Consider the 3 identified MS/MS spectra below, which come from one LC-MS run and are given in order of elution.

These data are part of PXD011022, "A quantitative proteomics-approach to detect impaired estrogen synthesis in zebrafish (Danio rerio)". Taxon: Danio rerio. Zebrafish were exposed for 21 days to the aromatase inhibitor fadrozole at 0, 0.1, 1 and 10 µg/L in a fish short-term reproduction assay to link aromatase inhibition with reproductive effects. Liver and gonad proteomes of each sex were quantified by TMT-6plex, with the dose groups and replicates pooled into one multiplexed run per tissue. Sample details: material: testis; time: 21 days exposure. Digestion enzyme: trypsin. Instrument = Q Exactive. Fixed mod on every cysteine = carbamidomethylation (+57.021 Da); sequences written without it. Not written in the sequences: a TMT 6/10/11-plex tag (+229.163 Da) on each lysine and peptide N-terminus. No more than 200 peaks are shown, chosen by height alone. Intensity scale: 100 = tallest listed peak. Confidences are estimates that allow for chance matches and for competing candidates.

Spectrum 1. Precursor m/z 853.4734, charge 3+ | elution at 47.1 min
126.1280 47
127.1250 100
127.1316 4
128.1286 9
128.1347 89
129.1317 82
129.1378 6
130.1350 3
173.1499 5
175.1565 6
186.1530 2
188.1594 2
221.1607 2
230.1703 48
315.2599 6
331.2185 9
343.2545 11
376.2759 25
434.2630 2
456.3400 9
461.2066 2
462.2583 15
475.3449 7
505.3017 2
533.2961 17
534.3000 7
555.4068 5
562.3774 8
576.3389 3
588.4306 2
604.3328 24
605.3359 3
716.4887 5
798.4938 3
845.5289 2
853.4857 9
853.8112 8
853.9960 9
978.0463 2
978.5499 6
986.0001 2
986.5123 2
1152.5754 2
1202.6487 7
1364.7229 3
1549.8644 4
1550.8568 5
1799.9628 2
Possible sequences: {"TMAAPYAEEYKEQLVK": "99%"}
Modified residues: only the fixed ones
What each peak is:
ion	m/z
reporter ion	127.13
reporter ion	128.13
reporter ion	129.13
intact tag	230.17
reporter ion	126.13
y1	376.28
b4	604.33
b3	533.30
b2	462.26
b1	331.22
reporter ion	128.13
b3 iso1	534.30
y2	475.34
reporter ion	129.14
y4	716.49
reporter ion	127.13
reporter ion	130.14
b4 iso1	605.34
a4	576.34
a2	434.26
y5	845.53
b13 2+	986.00
a3	505.30
y12 2+	978.05
y3	588.43
internal PYAE	461.21

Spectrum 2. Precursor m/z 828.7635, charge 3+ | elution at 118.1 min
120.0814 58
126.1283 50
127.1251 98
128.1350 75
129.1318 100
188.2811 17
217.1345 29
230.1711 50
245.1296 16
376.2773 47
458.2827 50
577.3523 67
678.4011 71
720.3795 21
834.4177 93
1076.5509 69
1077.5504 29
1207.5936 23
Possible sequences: {"LDFDNLEMLNPFQTGGSK": "90%"}
Modified residues: only the fixed ones
What each peak is:
ion	m/z
reporter ion	129.13
reporter ion	127.13
b5	834.42
reporter ion	128.14
y5	678.40
b7	1076.55
y4	577.35
imm(F)	120.08
reporter ion	126.13
intact tag	230.17
b2	458.28
y1	376.28
b7 iso1	1077.55
internal PF-CO	217.13
b8	1207.59
b4	720.38
internal PF	245.13

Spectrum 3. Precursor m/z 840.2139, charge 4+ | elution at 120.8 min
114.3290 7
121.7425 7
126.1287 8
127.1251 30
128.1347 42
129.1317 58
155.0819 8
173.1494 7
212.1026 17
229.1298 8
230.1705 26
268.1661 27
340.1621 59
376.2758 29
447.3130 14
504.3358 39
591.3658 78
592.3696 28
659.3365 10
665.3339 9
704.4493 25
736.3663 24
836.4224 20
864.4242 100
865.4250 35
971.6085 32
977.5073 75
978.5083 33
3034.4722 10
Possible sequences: {"FQCAQLPNQVLESISIIDTPGILSGAK": "90%"}
Modified residues: only the fixed ones
What each peak is:
ion	m/z
b5	864.42
y4	591.37
b6	977.51
internal PNQ	340.16
reporter ion	129.13
reporter ion	128.13
y3	504.34
b5 iso1	865.43
b6 iso1	978.51
y8	971.61
reporter ion	127.13
y1	376.28
y4 iso1	592.37
internal PGI	268.17
intact tag	230.17
y5	704.45
b4	736.37
internal PN	212.10
y2	447.31
b3	665.33
reporter ion	126.13
internal PG	155.08